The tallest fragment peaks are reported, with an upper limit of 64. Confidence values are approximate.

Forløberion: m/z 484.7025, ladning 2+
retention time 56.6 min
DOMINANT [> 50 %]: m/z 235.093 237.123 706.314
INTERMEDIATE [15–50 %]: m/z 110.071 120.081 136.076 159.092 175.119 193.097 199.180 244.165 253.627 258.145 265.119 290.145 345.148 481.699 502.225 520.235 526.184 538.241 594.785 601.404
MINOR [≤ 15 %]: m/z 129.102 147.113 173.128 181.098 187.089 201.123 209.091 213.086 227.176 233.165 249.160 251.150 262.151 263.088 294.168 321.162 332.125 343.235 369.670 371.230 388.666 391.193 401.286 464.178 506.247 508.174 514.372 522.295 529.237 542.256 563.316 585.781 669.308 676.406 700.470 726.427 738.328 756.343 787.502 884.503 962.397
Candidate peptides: {"C(+45.99)LWEESR": 0.95}
Modified residues: methylthio (MMTS) blocking on C1
Chemical formula: C40H61N11O13S2
Precursor error: +1.3 ppm
Intensity explained: 28%
Backbone bonds with an ion: 5 of 6
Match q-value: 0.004
From protein: Signal transducer and activator of transcription 3 (Stat3, P52631)
Protein's organism: Rattus norvegicus
Order not fixed by the main ion series: C1-L2
Assignments:
- y1+, 175.119
- y2+, 262.151
- y3+, 391.193
- y4+, 520.235
- y5+, 706.314
- b2+, 263.088
- y4-H2O+, 502.225
- y5-NH3++, 345.148
- a2+, 235.093
- Imm-W, 159.092

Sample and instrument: Sample organism: Rattus norvegicus. Proteolytic enzyme: trypsin. For these measurements the instrument was Orbitrap Exploris 480 and fragmentation was done by HCD.